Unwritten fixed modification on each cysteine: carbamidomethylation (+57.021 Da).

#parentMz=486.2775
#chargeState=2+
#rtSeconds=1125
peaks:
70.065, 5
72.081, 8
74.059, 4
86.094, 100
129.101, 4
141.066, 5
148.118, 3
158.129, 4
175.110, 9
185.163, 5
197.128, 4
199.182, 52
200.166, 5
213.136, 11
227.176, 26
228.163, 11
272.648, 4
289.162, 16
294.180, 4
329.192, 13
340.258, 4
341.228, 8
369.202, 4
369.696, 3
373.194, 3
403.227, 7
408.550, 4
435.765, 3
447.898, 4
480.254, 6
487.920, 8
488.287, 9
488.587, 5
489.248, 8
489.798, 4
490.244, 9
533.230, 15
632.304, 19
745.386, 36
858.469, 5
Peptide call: ILLVEDNR (firm)
Molecular formula: C42H74N12O14
Monoisotopic mass: 970.5447 Da
Precursor mass error: -4.4 ppm
Backbone bonds with an ion: 5 of 7
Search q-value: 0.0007
Organism: Pseudomonas taiwanensis
Neutral mass: 970.540 Da
Assigned peaks: 72.081 -> immonium V, 86.094 -> immonium L/I, 199.182 -> a2, 227.176 -> b2, 289.162 -> y2, 340.258 -> b3, 373.194 -> y6(2+), 533.230 -> y4, 632.304 -> y5, 745.386 -> y6, 858.469 -> y7

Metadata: The sample comes from Pseudomonas taiwanensis. The sample: strain: VLB120; material: cells. Enzyme used for proteolysis: trypsin. Note that the instrument was 6550 iFunnel Q-TOF LC/MS.